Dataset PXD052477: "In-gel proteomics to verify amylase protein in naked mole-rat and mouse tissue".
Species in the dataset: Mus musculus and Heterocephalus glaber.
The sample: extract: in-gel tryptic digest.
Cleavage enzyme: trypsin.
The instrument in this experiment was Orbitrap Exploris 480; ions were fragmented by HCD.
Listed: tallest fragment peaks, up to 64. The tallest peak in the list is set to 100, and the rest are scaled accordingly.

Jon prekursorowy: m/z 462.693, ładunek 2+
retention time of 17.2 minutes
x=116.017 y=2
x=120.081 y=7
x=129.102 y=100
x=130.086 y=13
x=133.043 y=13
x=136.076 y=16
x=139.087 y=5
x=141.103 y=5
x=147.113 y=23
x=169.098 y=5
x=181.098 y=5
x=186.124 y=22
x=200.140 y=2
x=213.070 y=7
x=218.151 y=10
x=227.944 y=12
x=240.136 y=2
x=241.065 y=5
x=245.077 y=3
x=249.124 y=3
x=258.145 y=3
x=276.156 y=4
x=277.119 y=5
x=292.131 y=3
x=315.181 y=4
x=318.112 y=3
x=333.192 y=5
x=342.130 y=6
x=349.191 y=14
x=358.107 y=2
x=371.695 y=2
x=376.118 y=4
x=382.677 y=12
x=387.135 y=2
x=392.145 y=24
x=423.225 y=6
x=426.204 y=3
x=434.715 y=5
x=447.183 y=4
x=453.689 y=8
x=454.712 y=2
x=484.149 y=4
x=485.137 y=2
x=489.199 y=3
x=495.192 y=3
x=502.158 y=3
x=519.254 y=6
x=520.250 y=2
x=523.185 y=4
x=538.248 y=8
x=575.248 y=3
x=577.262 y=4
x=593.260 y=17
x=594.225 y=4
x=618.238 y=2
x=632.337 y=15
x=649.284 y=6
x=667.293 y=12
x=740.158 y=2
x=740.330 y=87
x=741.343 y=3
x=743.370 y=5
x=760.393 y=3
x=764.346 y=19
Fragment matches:
147.11	y1 +K
276.16	y2 +E
423.23	y3 +F
538.25	y4 +D
667.29	y5 +E
764.35	y6 +P
382.68	y6²⁺
387.14	b3 +C(cam)PE
502.16	b4 +D
129.10	y1-H2O
130.09	y1-NH3
258.15	y2-H2O
649.28	y5-H2O
484.15	b4-H2O
133.04	a1
453.69	parent-H2O²⁺
342.13	internal PED
392.15	internal EDF
489.20	internal PEDF
618.24	internal PEDFE
120.08	imm F
Putative peptide: C(cam)PEDFEK (confident)
Formula: C39H57N9O15S; Share of listed intensity explained: 46%; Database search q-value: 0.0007; Species: Heterocephalus glaber; Observed mass: 923.371 Da; Residues the ladder does not order: none
Probably mixed in: GKFEDMAK, charge 2, m/z 463.23; its peaks: b2 186.12, y2 218.15, b3 333.19, y3 349.19, b5 577.26, y5 593.26, y6 740.33